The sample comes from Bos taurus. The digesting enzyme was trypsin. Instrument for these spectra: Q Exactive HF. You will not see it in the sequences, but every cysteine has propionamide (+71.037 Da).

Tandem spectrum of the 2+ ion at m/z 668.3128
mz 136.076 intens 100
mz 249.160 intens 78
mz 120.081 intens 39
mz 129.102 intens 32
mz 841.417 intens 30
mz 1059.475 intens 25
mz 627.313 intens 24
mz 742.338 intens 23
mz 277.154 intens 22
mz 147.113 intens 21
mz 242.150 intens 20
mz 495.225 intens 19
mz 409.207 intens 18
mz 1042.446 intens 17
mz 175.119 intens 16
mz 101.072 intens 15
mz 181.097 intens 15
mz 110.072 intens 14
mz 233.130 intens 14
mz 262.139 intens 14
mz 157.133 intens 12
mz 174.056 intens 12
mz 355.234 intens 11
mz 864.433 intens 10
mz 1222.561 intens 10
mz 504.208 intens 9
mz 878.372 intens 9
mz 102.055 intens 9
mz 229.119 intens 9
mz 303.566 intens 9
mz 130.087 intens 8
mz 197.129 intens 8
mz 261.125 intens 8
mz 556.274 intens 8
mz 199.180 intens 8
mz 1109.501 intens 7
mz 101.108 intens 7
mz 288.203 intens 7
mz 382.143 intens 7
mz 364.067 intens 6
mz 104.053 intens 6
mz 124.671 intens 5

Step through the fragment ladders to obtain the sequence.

A neutral mass of 1334.611 Da follows from the precursor at m/z 668.3128 with charge 2+.

y ladder as read from the C-terminus, with water plus a proton (19.018) as the base:
y1 147.113: +128.095 = K
y2 262.139: +115.026 = D
y3 409.207: +147.068 = F
y4 556.274: +147.067 = F
y5 627.313: +71.039 = A
y6 742.338: +115.025 = D
y8 1059.475: +317.137 = tentatively M + W, order unknown
The whole peptide (MH+) lies 276.14 above the last y ion, matching tentatively L/I + Y, order unknown

b ladder from the N-terminus, baseline proton = 1.007:
b2 277.154: +276.147 = tentatively L/I + Y, order unknown
b? 495.225: +218.071 = tentatively A + M(+15.99), or M + S, order unknown

The complement of y 742.338 lies 99.06 from b 495.225: V

From these steps alone: {276.147}{218.071}VDAFFDK.

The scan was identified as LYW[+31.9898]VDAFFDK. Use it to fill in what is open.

Gap 276.147 -> LY (276.147)
Gap 218.071 -> W[+31.9898] (218.069)
Whole peptide: calculated 1334.618 Da, measured 1334.611.

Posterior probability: 90%
Assigned peaks:
m/z 147.113: y1
m/z 262.139: y2
m/z 409.207: y3
m/z 556.274: y4
m/z 627.313: y5
m/z 742.338: y6
m/z 1059.475: y8
m/z 277.154: b2
m/z 495.225: b3
m/z 129.102: y1-H2O
m/z 130.087: y1-NH3
m/z 1042.446: y8-NH3
m/z 249.160: a2
m/z 504.208: int(W[+31.9898]VDA)
m/z 101.108: immonium K
m/z 120.081: immonium F
m/z 136.076: immonium Y